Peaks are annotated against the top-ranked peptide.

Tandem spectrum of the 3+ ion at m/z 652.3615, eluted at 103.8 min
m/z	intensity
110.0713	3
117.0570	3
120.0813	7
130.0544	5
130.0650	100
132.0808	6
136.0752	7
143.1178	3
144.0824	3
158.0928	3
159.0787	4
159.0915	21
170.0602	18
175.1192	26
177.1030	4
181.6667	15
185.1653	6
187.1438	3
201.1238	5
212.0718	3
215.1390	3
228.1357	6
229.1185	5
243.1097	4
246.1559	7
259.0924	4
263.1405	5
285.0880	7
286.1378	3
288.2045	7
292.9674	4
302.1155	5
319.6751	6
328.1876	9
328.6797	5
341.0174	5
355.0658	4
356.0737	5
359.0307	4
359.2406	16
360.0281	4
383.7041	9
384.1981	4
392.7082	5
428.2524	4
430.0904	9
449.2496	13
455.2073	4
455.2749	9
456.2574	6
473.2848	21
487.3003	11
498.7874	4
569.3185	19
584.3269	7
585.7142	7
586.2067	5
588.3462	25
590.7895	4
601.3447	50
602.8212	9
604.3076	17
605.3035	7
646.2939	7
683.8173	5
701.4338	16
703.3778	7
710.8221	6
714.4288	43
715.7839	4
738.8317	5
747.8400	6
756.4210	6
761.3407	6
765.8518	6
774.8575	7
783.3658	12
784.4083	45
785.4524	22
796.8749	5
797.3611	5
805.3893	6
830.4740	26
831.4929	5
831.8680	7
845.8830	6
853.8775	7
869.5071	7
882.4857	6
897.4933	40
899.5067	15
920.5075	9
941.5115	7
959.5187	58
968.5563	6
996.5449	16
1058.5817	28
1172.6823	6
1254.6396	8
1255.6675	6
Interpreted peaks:
- y8, 959.5187
- b7, 784.4083
- b8, 897.4933
- y9, 1058.5817
- y7, 830.4740
- y1, 175.1192
- y5, 588.3462
- b5, 569.3185
- y3, 359.2406
- y6, 701.4338
- b8(2+), 449.2496
- y4, 487.3003
- b4, 455.2749
- b7-H2O(2+), 383.7041
- b11, 1254.6396
- y8-H2O, 941.5115
- y2, 288.2045
- b6-H2O(2+), 319.6751
- b7(2+), 392.7082
- b6(2+), 328.6797
- b7-NH3(2+), 384.1981
- b9(2+), 498.7874
- int(SQLV), 428.2524
- y1-NH3, 158.0928
First choice: RNALNSQLVEELTQAIR
P(correct): 0.99
Precursor mass error: +1.6 ppm
Matched intensity: 36%
Taxon: Mycobacterium tuberculosis
Precursor neutral mass: 1954.063 Da
Order not fixed by the main ion series: R1-L4

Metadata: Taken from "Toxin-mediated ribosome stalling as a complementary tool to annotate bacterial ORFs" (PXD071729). The sample was obtained from Mycobacterium tuberculosis H37Rv. Proteins were proteolysed with trypsin. For these measurements the instrument was Orbitrap Eclipse.